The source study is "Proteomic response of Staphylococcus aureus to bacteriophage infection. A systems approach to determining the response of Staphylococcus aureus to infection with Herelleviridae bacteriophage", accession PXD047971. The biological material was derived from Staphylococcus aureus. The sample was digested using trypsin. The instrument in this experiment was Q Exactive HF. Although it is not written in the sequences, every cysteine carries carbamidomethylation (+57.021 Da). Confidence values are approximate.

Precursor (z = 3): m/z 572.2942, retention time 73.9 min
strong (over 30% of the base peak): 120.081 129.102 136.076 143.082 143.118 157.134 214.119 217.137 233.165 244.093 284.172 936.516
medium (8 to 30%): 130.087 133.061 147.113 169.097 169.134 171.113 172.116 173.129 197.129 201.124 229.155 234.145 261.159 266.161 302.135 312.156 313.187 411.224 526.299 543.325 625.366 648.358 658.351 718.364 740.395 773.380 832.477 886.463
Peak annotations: 147.113 (y1 +K), 284.172 (y2 +H), 526.299 (y4 +LE), 625.366 (y5 +V), 740.395 (y6 +D), 936.516 (y8 +PV), 143.082 (b2 +AA), 214.119 (b3 +A), 313.187 (b4 +V), 129.102 (y1-H2O), 130.087 (y1-NH3), 266.161 (y2-H2O), 302.135 (internal VSD), 312.156 (internal PVD), 411.224 (internal PVDV), 136.076 (immonium Y)
Proposed peptide: AAAVSDYTPVDVLEHK
Confidence: 0.99
Not ruled out: none close
Elemental formula: C76H119N19O26
Share of listed intensity explained: 46%
Observed mass: 1713.861 Da
Residues the ladder does not order: S5-T8, P9-V10, L13-E14